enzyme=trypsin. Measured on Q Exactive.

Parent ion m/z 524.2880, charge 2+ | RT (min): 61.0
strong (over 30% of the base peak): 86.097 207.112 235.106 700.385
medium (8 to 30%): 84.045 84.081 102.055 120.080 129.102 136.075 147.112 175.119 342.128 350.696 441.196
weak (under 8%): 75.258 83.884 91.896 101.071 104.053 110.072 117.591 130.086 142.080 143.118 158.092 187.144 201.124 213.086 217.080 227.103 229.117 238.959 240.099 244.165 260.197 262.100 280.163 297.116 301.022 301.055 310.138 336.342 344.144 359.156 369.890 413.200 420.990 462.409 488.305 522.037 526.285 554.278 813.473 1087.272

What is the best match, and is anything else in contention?
SFIPDEVLK
Est. probability: 99%

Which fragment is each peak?
* 84.045 = imm. E-H2O
* 84.081 = imm. K-NH3
* 86.097 = imm. L/I
* 102.055 = imm. E
* 120.080 = imm. F
* 129.102 = y1-H2O
* 130.086 = y1-NH3
* 147.112 = y1
* 201.124 = int. EV-CO
* 207.112 = a2
* 213.086 = int. PD
* 229.117 = int. EV
* 235.106 = b2
* 260.197 = y2
* 342.128 = int. PDE
* 344.144 = int. DEV
* 350.696 = y6²⁺
* 441.196 = int. PDEV
* 488.305 = y4
* 554.278 = int. PDEVL
* 700.385 = y6
* 813.473 = y7

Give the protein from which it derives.
Arsenite methyltransferase (NITMOv2_4157, A0A0K2GIU5), residues 37 to 45.

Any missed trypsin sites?
Missed sites: 0.